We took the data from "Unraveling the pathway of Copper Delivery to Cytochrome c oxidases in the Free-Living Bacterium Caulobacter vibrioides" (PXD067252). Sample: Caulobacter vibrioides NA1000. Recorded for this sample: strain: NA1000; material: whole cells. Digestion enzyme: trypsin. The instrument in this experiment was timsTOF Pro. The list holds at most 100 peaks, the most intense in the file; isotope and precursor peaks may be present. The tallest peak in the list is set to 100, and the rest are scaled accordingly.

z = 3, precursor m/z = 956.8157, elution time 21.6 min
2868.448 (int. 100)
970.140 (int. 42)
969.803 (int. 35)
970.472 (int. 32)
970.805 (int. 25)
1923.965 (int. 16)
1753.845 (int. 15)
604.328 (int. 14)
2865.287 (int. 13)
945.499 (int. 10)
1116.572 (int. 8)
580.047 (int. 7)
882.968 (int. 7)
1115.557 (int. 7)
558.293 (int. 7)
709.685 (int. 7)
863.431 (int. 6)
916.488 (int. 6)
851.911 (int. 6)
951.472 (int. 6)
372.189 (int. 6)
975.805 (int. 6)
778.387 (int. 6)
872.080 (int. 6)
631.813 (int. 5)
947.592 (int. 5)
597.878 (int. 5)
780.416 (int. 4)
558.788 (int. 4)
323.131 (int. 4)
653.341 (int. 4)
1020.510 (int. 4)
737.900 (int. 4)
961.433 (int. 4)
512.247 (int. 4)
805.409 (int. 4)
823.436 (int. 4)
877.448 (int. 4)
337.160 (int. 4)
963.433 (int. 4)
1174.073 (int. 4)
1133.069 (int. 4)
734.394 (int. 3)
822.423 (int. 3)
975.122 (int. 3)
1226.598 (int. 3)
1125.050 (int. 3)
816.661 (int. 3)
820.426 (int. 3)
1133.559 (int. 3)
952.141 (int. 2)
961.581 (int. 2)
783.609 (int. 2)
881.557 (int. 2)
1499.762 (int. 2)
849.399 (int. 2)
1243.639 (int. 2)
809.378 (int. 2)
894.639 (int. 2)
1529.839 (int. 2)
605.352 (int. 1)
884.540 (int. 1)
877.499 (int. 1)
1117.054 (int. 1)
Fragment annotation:
- 558.293: y11++
- 1243.639: y12
- 1499.762: y15
- 1923.965: y19
- 945.499: b9
- 877.448: b17++
- 1133.069: b22++
- 805.409: y16-H2O++
- 2868.448: precursor
- 512.247: int(PGQTQ)
Top candidate: FRVNAGQTAPAQQGQAQPGQTQPGTTTK
Confidence in the match: 0.60
Neutral mass: 2867.425 Da